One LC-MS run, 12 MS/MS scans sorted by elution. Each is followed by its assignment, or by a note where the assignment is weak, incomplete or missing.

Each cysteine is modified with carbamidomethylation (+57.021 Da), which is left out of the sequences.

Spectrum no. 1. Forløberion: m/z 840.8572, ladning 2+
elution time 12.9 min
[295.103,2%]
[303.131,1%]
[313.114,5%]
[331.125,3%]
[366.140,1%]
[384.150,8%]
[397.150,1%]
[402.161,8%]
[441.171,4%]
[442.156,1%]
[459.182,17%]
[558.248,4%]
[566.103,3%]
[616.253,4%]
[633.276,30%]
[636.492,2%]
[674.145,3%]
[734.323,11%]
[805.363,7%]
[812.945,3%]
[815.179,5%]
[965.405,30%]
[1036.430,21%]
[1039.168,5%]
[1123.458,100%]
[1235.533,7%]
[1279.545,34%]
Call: [+27.9949]-TNSAGVSACATPSNCR
Match confidence: 0.85
Identified fragments:
m/z 303.131: a3
m/z 313.114: b3-H2O
m/z 331.125: b3
m/z 384.150: b4-H2O
m/z 402.161: b4
m/z 441.171: b5-H2O
m/z 442.156: b5-NH3
m/z 459.182: b5
m/z 558.248: b6
m/z 616.253: y5-NH3
m/z 633.276: y5
m/z 734.323: y6
m/z 805.363: y7
m/z 965.405: y8
m/z 1036.430: y9
m/z 1123.458: y10
m/z 1279.545: y12

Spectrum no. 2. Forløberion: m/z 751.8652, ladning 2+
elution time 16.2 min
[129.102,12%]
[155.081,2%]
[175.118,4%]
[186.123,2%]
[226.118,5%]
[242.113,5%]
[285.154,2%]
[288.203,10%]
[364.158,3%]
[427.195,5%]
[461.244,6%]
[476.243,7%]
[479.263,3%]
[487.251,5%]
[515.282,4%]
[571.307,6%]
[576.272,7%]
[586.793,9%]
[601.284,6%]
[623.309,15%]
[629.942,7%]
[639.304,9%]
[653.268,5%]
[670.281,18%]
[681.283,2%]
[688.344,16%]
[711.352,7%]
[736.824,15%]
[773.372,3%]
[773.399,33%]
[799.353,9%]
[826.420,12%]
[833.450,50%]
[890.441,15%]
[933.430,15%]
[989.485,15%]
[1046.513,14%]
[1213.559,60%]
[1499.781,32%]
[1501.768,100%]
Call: PGSANQDPIFTNNK
Match confidence: 0.90
Identified fragments:
m/z 129.102: y1-H2O
m/z 155.081: b2
m/z 242.113: b3
m/z 427.195: b5
m/z 476.243: y4
m/z 586.793: y10-H2O 2+
m/z 623.309: y5
m/z 670.281: b7
m/z 833.450: y7

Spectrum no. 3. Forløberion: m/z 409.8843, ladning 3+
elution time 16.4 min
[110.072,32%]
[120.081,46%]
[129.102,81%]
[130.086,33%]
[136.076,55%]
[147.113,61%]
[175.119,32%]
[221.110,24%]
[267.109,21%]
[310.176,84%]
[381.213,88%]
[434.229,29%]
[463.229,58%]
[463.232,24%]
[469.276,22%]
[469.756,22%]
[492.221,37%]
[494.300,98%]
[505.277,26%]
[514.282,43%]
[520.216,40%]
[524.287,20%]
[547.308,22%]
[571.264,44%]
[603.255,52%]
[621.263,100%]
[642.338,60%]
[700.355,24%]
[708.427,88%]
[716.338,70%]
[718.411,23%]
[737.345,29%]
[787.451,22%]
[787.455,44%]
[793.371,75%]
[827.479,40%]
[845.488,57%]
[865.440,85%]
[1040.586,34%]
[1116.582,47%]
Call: EAAE[-18.0106]HTLLAYK
Match confidence: 0.80
Close rivals: E[-18.0106]AAEHTLLAYK (0.05)
The site of the modification is ambiguous.
Identified fragments, taking the likeliest candidate:
m/z 110.072: imm(H)
m/z 129.102: y1-H2O
m/z 130.086: y1-NH3
m/z 136.076: imm(Y)
m/z 147.113: y1
m/z 310.176: y2
m/z 381.213: y3
m/z 463.229: internal E[-18.0106]HTL
m/z 469.756: y8-H2O 2+
m/z 492.221: a5
m/z 494.300: y4
m/z 505.277: y9-H2O 2+
m/z 514.282: y9 2+
m/z 520.216: b5
m/z 603.255: b6-H2O
m/z 621.263: b6
m/z 708.427: y6
m/z 716.338: b7-H2O
m/z 827.479: y7-H2O
m/z 845.488: y7

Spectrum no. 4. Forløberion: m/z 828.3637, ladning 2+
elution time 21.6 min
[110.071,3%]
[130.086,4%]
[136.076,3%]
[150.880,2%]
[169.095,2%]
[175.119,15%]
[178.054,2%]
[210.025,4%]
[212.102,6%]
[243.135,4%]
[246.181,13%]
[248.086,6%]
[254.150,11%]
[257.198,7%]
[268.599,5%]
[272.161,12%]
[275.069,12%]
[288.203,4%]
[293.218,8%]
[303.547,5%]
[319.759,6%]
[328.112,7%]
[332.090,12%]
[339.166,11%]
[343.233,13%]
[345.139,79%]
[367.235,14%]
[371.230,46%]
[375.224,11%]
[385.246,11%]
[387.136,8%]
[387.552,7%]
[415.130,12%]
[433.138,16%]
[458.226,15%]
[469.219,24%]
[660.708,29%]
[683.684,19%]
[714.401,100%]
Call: [+27.9949]-MDGTENEHPEIEVK
Match confidence: 0.40
Identified fragments:
m/z 110.071: imm(H)
m/z 130.086: y1-NH3
m/z 246.181: y2
m/z 275.069: b2
m/z 332.090: b3
m/z 345.139: internal TEN
m/z 375.224: y3
m/z 415.130: b4-H2O
m/z 433.138: b4
m/z 714.401: y6

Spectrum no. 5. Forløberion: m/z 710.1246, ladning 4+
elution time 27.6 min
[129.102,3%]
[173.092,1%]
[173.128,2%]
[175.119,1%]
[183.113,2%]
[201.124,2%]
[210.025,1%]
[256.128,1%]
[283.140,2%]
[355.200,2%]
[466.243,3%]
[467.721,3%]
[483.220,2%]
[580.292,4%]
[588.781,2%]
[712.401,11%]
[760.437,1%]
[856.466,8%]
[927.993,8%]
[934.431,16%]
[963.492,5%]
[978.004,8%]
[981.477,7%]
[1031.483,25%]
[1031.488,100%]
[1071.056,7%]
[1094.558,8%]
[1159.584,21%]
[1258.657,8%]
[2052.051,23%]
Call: VTATIN[+0.9840]GKPTPQAADIVKPPNAADYQR
Match confidence: 0.90
Identified fragments:
m/z 173.092: internal TA
m/z 173.128: a2
m/z 175.119: y1
m/z 183.113: b2-H2O
m/z 201.124: b2
m/z 283.140: internal PNA
m/z 355.200: b4-H2O
m/z 466.243: y3
m/z 467.721: y8 2+
m/z 483.220: internal PQAAD
m/z 580.292: y10 2+
m/z 934.431: y8
m/z 978.004: y18 2+
m/z 1031.488: y9
m/z 1159.584: y10
m/z 1258.657: y11
m/z 2052.051: y19

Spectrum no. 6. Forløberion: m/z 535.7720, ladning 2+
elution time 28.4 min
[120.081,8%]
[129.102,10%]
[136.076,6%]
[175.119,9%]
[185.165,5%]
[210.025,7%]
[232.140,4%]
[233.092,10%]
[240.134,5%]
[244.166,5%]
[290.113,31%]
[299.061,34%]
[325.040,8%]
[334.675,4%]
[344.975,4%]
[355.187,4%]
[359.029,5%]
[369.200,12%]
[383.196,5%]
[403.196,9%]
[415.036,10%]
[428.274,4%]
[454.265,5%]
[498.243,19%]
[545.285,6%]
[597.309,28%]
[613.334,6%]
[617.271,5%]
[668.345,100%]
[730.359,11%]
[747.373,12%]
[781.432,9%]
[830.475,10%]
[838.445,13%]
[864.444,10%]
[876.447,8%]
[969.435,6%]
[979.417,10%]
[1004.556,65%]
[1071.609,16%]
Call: [+27.9949]-GFGLAVEHGR
Match confidence: 0.85
Identified fragments:
m/z 120.081: imm(F)
m/z 175.119: y1
m/z 232.140: y2
m/z 233.092: b2
m/z 290.113: b3
m/z 334.675: y6 2+
m/z 369.200: y3
m/z 403.196: b4
m/z 498.243: y4
m/z 597.309: y5
m/z 668.345: y6
m/z 781.432: y7
m/z 838.445: y8

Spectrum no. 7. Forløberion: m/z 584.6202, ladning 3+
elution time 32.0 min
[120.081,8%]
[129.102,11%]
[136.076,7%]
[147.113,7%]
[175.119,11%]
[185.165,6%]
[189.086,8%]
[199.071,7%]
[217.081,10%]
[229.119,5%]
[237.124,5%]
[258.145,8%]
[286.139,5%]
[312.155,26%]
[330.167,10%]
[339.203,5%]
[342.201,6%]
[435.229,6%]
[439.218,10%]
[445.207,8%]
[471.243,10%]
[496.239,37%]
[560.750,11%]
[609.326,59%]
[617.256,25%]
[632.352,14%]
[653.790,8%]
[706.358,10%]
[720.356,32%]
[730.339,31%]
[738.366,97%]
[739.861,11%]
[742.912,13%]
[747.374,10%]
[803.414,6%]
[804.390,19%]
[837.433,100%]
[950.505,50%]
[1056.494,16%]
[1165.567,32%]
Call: [+27.9949]-SSREELM[+15.9949]KDIGDLSK
Match confidence: 0.25
Identified fragments:
m/z 129.102: y1-H2O
m/z 147.113: y1
m/z 560.750: b9 2+
m/z 617.256: b5
m/z 632.352: y6
m/z 730.339: b6
m/z 747.374: y7
m/z 1056.494: b9-CH4SO

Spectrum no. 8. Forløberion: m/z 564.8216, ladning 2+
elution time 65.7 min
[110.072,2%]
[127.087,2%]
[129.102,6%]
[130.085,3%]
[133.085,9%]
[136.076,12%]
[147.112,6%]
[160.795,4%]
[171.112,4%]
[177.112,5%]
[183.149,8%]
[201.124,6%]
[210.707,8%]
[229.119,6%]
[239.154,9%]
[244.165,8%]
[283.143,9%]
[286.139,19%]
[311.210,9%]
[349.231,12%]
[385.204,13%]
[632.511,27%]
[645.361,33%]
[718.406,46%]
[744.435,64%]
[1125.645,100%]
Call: [+27.9949]-SLGVVSAALQR
Match confidence: 0.40
Identified fragments:
m/z 201.124: a2
m/z 229.119: b2
m/z 286.139: b3
m/z 385.204: b4
m/z 645.361: y6
m/z 744.435: y7

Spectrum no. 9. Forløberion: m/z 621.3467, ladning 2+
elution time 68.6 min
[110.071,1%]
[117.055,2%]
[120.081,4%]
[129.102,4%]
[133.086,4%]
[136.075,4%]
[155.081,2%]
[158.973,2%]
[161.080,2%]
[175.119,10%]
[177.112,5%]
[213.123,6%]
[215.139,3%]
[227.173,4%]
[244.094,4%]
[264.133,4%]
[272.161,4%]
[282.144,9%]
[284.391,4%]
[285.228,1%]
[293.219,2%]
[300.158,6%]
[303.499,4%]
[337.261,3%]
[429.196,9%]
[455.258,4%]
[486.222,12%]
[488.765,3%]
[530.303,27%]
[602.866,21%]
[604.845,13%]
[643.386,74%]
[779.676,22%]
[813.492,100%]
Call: [+27.9949]-IASEGILNQIR
Match confidence: 0.90
Identified fragments:
m/z 175.119: y1
m/z 213.123: b2
m/z 227.173: internal IL
m/z 272.161: a3
m/z 282.144: b3-H2O
m/z 300.158: b3
m/z 429.196: b4
m/z 486.222: b5
m/z 530.303: y4
m/z 643.386: y5
m/z 813.492: y7

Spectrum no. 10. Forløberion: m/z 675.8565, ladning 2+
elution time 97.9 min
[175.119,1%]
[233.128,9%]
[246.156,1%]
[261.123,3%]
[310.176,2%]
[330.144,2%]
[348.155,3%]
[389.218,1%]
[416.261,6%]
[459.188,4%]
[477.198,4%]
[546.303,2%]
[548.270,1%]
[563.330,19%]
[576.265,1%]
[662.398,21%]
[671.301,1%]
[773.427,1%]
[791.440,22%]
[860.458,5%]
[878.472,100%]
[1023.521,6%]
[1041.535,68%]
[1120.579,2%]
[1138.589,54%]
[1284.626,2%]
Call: [+27.9949]-LAPYSEVFGLAR
Match confidence: 0.90
Identified fragments:
m/z 175.119: y1
m/z 233.128: internal PY-CO
m/z 246.156: y2
m/z 261.123: internal PY
m/z 310.176: b3
m/z 330.144: internal PYS-H2O
m/z 348.155: internal PYS
m/z 389.218: internal FGLA
m/z 416.261: y4
m/z 477.198: internal PYSE
m/z 546.303: y5-NH3
m/z 563.330: y5
m/z 576.265: internal PYSEV
m/z 662.398: y6
m/z 671.301: b6-H2O
m/z 773.427: y7-H2O
m/z 791.440: y7
m/z 860.458: y8-H2O
m/z 878.472: y8
m/z 1023.521: y9-H2O
m/z 1041.535: y9
m/z 1120.579: y10-H2O
m/z 1138.589: y10

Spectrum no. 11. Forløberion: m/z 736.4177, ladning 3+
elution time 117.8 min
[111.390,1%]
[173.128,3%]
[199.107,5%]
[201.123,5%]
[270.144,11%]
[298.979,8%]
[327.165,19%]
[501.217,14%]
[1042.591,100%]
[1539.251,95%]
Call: [+27.9949]-AVAGLSAGGIGALVGSPADLTLIR
Match confidence: 0.40
Identified fragments:
m/z 173.128: internal LS-CO
m/z 199.107: b2
m/z 201.123: internal LS
m/z 270.144: b3
m/z 327.165: b4
m/z 1042.591: y10

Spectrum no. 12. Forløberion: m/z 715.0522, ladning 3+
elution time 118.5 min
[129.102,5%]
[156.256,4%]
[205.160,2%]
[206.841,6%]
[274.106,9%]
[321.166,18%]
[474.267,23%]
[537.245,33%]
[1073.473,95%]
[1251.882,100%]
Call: GTDEEKAEAAAVLVAVLEAVR via the M+2 peak
Match confidence: 0.60
Identified fragments:
m/z 274.106: b3
m/z 474.267: y4
m/z 537.245: b11 2+
m/z 1073.473: b11

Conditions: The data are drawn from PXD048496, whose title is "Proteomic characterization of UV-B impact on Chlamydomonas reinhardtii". The sample originates from Chlamydomonas reinhardtii. Cells disrupted with glass beads; membrane-enriched pellet solubilized in SDS/Laemmli, stacked in NuPAGE gel, in-gel trypsin digestion; nanoLC-MS/MS on a C18 column with 120-min gradient, Q Exactive HF, label-free. Sample details: material: cells, membrane-enriched pellet; treatment: UV-B; time: 16 h; medium: High Salt Medium. The sample was digested using trypsin. Acquisition instrument: Q Exactive HF.